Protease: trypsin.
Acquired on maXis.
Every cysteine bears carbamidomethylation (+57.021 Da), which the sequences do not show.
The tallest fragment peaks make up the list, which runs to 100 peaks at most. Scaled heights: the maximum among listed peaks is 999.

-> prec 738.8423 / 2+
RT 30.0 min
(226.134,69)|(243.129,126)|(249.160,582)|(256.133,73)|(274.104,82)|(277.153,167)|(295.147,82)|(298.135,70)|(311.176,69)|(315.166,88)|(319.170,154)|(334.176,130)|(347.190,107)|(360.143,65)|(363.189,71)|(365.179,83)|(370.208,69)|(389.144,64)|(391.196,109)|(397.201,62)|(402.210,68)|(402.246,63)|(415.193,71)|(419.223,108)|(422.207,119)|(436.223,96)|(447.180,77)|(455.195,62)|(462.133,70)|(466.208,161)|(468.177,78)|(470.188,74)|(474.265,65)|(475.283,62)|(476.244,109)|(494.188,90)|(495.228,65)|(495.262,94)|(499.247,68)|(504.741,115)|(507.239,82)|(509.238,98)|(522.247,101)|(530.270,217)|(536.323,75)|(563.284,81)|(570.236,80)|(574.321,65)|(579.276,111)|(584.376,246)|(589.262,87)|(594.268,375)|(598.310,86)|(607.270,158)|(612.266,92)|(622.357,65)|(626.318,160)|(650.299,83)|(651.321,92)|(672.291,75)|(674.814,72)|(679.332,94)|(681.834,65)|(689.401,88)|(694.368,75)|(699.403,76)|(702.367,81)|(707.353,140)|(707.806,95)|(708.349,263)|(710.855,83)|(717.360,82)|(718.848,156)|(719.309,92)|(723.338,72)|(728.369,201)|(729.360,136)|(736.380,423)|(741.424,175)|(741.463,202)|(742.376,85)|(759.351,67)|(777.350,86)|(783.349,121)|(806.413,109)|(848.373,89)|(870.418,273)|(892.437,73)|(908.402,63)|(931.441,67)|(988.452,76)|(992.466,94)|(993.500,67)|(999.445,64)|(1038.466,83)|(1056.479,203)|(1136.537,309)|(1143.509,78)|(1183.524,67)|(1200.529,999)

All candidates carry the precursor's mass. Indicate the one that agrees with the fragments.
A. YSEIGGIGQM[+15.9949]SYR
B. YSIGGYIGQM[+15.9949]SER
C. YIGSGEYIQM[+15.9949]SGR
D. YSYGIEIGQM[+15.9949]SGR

YIGSGEYIQM[+15.9949]SGR, labeled C.

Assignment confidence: confident, 99%
Identified fragments: a2 at 249.160 | internal SGE at 274.104 | b2 at 277.153 | internal IGSG at 315.166 | y3 at 319.170 | b3 at 334.176 | y4-64 at 402.210 | y4 at 466.208 | y5-64 at 530.270 | a6 at 579.276 | b6-18 at 589.262 | y5 at 594.268 | b6 at 607.270 | y6 at 707.353 | y7-64 at 806.413 | y7 at 870.418 | y8 at 999.445 | y9-18 at 1038.466 | y9 at 1056.479 | y11-64 at 1136.537 | y10 at 1143.509 | y11-17 at 1183.524 | y11 at 1200.529